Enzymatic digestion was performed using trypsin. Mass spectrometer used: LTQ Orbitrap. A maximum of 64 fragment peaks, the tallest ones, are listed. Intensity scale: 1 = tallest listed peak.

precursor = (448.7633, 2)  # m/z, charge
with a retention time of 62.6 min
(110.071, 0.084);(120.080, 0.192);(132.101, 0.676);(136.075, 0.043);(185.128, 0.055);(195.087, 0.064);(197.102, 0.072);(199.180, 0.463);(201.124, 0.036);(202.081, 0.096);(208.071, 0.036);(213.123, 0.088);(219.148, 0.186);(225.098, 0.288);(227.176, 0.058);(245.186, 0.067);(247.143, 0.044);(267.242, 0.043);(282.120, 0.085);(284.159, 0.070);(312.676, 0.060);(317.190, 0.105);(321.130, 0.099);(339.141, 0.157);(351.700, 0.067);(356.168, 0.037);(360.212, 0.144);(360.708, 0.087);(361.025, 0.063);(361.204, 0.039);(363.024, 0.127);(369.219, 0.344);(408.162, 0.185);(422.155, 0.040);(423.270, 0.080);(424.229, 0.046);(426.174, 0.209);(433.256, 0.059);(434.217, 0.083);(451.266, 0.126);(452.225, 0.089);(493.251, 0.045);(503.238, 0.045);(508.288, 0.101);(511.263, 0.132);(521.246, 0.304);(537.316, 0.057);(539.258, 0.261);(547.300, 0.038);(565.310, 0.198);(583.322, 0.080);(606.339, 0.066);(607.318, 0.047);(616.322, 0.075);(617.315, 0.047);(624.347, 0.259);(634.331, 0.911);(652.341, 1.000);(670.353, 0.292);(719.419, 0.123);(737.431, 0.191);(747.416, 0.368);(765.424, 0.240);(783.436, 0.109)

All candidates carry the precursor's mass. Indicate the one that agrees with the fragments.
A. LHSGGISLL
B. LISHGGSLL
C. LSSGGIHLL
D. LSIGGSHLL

B. b and y ion matches: 7 for A, 11 for B, 6 for C and 7 for D.

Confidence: very high, 99%
Identified fragments:
132.101	y(1)
245.186	y(2)
583.322	y(6)
670.353	y(7)
783.436	y(8)
227.176	b(2)
451.266	b(4)
508.288	b(5)
565.310	b(6)
652.341	b(7)
765.424	b(8)
433.256	b(4)-18
547.300	b(6)-18
634.331	b(7)-18
747.416	b(8)-18
199.180	a(2)
423.270	a(4)
537.316	a(6)
624.347	a(7)
737.431	a(8)
195.087	int(HG)
197.102	int(SH-28)
201.124	int(IS)
202.081	int(GGS)
225.098	int(SH)
282.120	int(SHG)
339.141	int(SHGG)
110.071	imm H